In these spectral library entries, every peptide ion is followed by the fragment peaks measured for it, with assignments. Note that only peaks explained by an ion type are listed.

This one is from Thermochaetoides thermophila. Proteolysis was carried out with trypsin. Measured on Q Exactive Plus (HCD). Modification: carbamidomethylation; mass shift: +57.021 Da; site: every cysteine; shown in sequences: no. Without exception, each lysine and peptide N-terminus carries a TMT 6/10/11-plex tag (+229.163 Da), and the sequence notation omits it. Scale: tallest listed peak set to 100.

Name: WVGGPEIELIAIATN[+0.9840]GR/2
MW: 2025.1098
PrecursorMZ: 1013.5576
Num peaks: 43
158.092 3 y1-NH3
175.118 9 y1
185.130 2 int(IA)
215.113 4 y2-NH3
227.102 3 int(PE)
230.169 43 whole tag
232.140 100 y2
329.155 6 y3-H2O
330.140 4 y3-NH3
347.165 15 y3
388.253 17 a1
416.248 45 b1
431.186 3 y4-NH3
448.214 4 y4
487.322 6 a2
515.316 30 b2
519.251 7 y5
572.337 13 b3
629.360 15 b4
632.334 3 y6
703.366 9 y7
816.453 5 y8
827.460 3 a6
855.453 14 b6
929.537 8 y9
940.538 3 a7
968.542 12 b7
1004.556 9 precursor-H2O^2
1058.581 5 y10
1097.578 20 b8
1171.665 7 y11
1210.660 20 b9
1323.743 18 b10
1394.786 16 b11
1397.759 13 y13
1454.782 9 y14
1493.800 3 y15-H2O
1507.866 11 b12
1511.798 36 y15
1578.898 4 b13
1610.869 23 y16
1776.961 2 b15-H2O
1794.975 10 b15
Assignment confidence: 99%

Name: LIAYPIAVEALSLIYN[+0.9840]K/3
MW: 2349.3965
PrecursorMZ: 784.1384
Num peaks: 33
136.075 4 imm Y
143.117 5 int(AV-CO)
171.112 11 int(AV)
183.112 3 int(LS-H2O)
201.123 5 int(LS)
211.143 3 int(PI)
229.118 13 int(VE)
230.170 16 whole tag
254.149 5 int(ALS-H2O)
272.159 3 int(ALS)
282.180 12 int(PIA)
300.154 18 int(AVE)
376.275 52 y1
456.337 4 b2
491.302 40 y2
510.290 9 int(PIAVE)
527.374 19 b3
654.365 100 y3
690.438 87 b4
749.439 3 y4-H2O
767.449 85 y4
872.580 3 a6
880.532 28 y5
900.574 59 b6
967.564 42 y6
971.611 81 b7
1070.677 24 b8
1080.646 12 y7
1151.687 6 y8
1199.720 9 b9
1270.758 7 b10
1280.724 6 y9
1452.865 4 b12-H2O
Assignment confidence: 99%